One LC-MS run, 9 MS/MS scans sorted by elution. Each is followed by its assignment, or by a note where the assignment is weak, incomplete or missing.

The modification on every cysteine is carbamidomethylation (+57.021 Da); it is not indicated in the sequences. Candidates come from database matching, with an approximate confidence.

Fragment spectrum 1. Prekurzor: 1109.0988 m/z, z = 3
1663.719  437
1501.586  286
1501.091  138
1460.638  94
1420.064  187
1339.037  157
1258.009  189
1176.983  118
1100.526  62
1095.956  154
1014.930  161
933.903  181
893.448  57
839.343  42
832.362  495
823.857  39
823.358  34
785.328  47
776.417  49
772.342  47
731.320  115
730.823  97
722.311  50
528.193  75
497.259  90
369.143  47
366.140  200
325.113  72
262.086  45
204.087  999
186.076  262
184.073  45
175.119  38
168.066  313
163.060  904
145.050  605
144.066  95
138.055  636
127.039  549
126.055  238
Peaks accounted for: 175.12 (y1 +R); 497.26 (y4 +GQH); 262.09 (b2 +TC); 138.06 (HexNAc fragment); 144.07 (HexNAc fragment); 168.07 (HexNAc-2H2O); 186.08 (HexNAc-H2O); 204.09 (HexNAc); 366.14 (HexHexNAc); 528.19 (Hex2HexNAc); 730.82 (Y0++); 832.36 (Y1++); 933.90 (Y2++); 1014.93 (Y3++); 1095.96 (Y4++); 1176.98 (Y5++); 1460.64 (Y0); 1663.72 (Y1); 731.32 (Y0++ isotope)
Suggested sequence: TCIVN[Glycan:HexNAc2Hex9]CTDGQHR, 0.90
Chemical formula: C126H209N23O76S2; Precursor mass error: +3.2 ppm

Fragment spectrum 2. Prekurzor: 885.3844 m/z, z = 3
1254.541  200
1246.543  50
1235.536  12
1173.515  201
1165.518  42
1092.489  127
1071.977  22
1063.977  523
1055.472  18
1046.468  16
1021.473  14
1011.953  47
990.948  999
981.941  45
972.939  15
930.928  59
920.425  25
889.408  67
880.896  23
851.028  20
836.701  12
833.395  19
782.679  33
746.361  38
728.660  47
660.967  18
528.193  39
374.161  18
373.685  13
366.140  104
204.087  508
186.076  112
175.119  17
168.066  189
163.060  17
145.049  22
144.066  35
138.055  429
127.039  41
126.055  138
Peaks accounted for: 175.12 (y1 +R); 746.36 (y6); 373.69 (y6++); 833.40 (y7 +S); 920.43 (y8 +S); 1021.47 (y9 +T); 374.16 (b3 +GCR); 138.06 (HexNAc fragment); 144.07 (HexNAc fragment); 168.07 (HexNAc-2H2O); 186.08 (HexNAc-H2O); 204.09 (HexNAc); 366.14 (HexHexNAc); 528.19 (Hex2HexNAc); 660.97 (Y1+++); 728.66 (Y2+++); 782.68 (Y3+++); 836.70 (Y4+++); 889.41 (Y0++); 990.95 (Y1++); 1063.98 (Y1+Fuc++); 1165.52 (Y2+Fuc++); 1173.52 (Y3++); 1254.54 (Y4++)
Suggested sequence: GCRPTN[Glycan:HexNAc2Hex2Fuc1]ATSSPLCSNR, 0.90
Chemical formula: C102H172N28O50S2; Precursor mass error: +3.6 ppm; From protein: Integrin beta (100313947, D1MBK3); Location: 545-560; Protein's organism: Bombyx mori

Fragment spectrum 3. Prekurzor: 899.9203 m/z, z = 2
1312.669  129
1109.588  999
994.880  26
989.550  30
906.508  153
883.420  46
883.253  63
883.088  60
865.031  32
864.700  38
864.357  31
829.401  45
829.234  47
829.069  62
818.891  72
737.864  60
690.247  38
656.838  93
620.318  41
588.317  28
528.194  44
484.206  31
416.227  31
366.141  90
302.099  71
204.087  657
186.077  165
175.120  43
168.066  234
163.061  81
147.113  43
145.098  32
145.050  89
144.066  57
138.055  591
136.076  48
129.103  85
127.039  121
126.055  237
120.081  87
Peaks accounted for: 147.11 (y1 +K); 588.32 (b5); 129.10 (y1-H2O); 138.06 (HexNAc fragment); 144.07 (HexNAc fragment); 168.07 (HexNAc-2H2O); 186.08 (HexNAc-H2O); 204.09 (HexNAc); 366.14 (HexHexNAc); 528.19 (Hex2HexNAc); 656.84 (Y2++); 737.86 (Y3++); 818.89 (Y4++); 906.51 (Y0); 1109.59 (Y1); 1312.67 (Y2); 120.08 (F immonium)
Suggested sequence: FNIN[Glycan:HexNAc2Hex3]VTAK, 0.90
Chemical formula: C75H123N13O37; Precursor mass error: +6.5 ppm; From protein: TEP1-F (A0A8R2AHK5); Location: 233-240; Protein's organism: Bombyx mori

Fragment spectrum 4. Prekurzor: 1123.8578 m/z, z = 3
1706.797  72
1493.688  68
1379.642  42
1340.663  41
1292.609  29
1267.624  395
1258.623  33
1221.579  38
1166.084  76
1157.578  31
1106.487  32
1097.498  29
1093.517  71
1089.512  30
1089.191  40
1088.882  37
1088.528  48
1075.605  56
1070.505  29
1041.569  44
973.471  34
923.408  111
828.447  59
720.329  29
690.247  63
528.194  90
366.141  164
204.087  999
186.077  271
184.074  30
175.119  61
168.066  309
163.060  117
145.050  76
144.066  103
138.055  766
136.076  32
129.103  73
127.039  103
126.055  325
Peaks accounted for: 175.12 (y1 +R); 720.33 (y6); 828.45 (b8); 1041.57 (b10 +NV); 138.06 (HexNAc fragment); 144.07 (HexNAc fragment); 168.07 (HexNAc-2H2O); 186.08 (HexNAc-H2O); 204.09 (HexNAc); 366.14 (HexHexNAc); 528.19 (Hex2HexNAc); 1166.08 (Y0++); 1267.62 (Y1++); 1340.66 (Y1+Fuc++)
Suggested sequence: ILDSVSNVNVNSAQGISTQDNR, glycosylated (about 1038 Da of glycan, composition uncertain), 0.90

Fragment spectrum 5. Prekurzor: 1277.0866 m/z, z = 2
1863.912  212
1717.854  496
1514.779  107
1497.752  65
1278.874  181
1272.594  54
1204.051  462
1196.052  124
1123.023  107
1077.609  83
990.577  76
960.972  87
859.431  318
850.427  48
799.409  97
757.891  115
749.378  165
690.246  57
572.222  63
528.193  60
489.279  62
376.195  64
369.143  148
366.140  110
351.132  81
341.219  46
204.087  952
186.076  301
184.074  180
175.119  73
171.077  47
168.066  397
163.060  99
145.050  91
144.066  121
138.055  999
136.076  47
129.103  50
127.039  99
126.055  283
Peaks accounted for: 175.12 (y1 +R); 376.20 (y3 +SN); 489.28 (y4 +I); 990.58 (y9); 1077.61 (y10 +S); 138.06 (HexNAc fragment); 144.07 (HexNAc fragment); 168.07 (HexNAc-2H2O); 186.08 (HexNAc-H2O); 204.09 (HexNAc); 366.14 (HexHexNAc); 528.19 (Hex2HexNAc); 757.89 (Y0++); 859.43 (Y1++); 960.97 (Y2++); 1123.02 (Y4++); 1204.05 (Y5++); 1514.78 (Y0); 1717.85 (Y1); 1863.91 (Y1+Fuc)
Suggested sequence: ADNHSGAFLIISNR carrying about 1038 Da of N-glycan of unsettled composition, 0.90

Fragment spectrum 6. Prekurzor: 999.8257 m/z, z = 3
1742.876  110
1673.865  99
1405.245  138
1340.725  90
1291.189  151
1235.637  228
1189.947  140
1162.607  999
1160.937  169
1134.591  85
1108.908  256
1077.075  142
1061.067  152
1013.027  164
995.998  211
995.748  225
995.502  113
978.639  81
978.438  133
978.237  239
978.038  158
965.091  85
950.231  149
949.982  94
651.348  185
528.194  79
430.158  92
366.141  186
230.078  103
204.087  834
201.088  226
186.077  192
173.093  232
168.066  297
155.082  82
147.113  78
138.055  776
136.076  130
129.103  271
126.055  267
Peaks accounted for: nothing assigned
Suggested sequence: unknown

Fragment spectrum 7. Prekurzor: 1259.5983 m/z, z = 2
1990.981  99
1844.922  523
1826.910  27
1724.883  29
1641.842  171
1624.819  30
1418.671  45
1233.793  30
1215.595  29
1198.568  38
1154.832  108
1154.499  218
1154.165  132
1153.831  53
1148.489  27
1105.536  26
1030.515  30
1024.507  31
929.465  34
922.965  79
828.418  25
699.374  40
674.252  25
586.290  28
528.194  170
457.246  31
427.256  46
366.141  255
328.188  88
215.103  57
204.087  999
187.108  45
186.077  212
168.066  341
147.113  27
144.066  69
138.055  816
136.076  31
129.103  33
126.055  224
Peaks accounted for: 147.11 (y1 +K); 457.25 (y3 +FY); 586.29 (y4 +E); 699.37 (y5 +L); 828.42 (y6 +E); 929.47 (y7 +T); 1030.52 (y8 +T); 1215.60 (y10 +AN); 215.10 (b2 +DV); 328.19 (b3 +L); 427.26 (b4 +V); 129.10 (y1-H2O); 1198.57 (y10-NH3); 187.11 (a2); 138.06 (HexNAc fragment); 144.07 (HexNAc fragment); 168.07 (HexNAc-2H2O); 186.08 (HexNAc-H2O); 204.09 (HexNAc); 366.14 (HexHexNAc); 528.19 (Hex2HexNAc); 922.97 (Y1++); 1024.51 (Y2++); 1105.54 (Y3++); 1641.84 (Y0); 1844.92 (Y1); 1990.98 (Y1+Fuc); 136.08 (Y immonium)
Suggested sequence: DVLVANTTELEFYK carrying about 876 Da of N-glycan of unsettled composition, 0.90

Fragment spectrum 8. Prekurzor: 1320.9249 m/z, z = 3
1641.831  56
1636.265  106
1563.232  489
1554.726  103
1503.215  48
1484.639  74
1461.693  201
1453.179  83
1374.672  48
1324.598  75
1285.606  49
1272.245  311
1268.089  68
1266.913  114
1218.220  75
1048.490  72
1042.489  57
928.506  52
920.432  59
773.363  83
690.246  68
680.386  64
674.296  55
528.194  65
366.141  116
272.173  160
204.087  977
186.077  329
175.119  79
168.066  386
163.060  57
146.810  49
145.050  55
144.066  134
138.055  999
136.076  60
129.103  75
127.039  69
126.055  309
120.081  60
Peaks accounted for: 175.12 (y1 +R); 272.17 (y2 +P); 680.39 (y6); 928.51 (y8 +TF); 674.30 (b7); 773.36 (b8 +V); 920.43 (b9 +F); 1048.49 (b10 +Q); 1324.60 (b12 +FE); 1484.64 (b13 +C); 138.06 (HexNAc fragment); 144.07 (HexNAc fragment); 168.07 (HexNAc-2H2O); 186.08 (HexNAc-H2O); 204.09 (HexNAc); 366.14 (HexHexNAc); 528.19 (Hex2HexNAc); 1042.49 (Y1+++); 1218.22 (Y4+++); 1272.25 (Y5+++); 1461.69 (Y0++); 1563.23 (Y1++); 1636.27 (Y1+Fuc++); 120.08 (F immonium)
Suggested sequence: KGCGAAEVFQFECPAVN[Glycan:HexNAc2Hex3Fuc1]ETFGLTHPR, 0.90
Chemical formula: C168H258N38O68S2; Precursor mass error: +4.8 ppm; From protein: Chitin-binding type-2 domain-containing protein (A0A8R2ARX6); Location: 170-195; Protein's organism: Bombyx mori

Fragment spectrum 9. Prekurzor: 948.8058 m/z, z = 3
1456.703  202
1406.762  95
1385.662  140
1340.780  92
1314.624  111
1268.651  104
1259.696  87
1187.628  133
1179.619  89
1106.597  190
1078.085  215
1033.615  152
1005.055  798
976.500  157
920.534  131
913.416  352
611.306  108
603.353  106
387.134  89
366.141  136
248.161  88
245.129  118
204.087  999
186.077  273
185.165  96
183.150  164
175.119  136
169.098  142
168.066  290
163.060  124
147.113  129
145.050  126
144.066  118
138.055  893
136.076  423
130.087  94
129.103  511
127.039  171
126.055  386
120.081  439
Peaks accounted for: 147.11 (y1 +K); 248.16 (y2 +T); 603.35 (b5); 920.53 (b8 +FGI); 1033.62 (b9 +L); 129.10 (y1-H2O); 130.09 (y1-NH3); 138.06 (HexNAc fragment); 144.07 (HexNAc fragment); 168.07 (HexNAc-2H2O); 186.08 (HexNAc-H2O); 204.09 (HexNAc); 366.14 (HexHexNAc); 1005.06 (Y1++); 1078.09 (Y1+Fuc++); 1106.60 (Y2++); 1179.62 (Y2+Fuc++); 1187.63 (Y3++); 1268.65 (Y4++); 120.08 (F immonium)
Suggested sequence: KDFVIFGILPN[Glycan:HexNAc2Hex3Fuc1]NTVTK, 0.90
Chemical formula: C125H202N22O52; Precursor mass error: +4.1 ppm; From protein: Uncharacterized protein (A0A8R2GA55); Location: 1522-1537; Protein's organism: Bombyx mori

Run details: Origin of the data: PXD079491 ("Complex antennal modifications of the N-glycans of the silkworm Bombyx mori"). Sample organism: Bombyx mori. Recorded for this sample: extract: HILIC glycopeptide enrichment, trypsin in-solution digest. Digestion was done with trypsin. Fragment spectra were generated by HCD and measured on Q Exactive HF.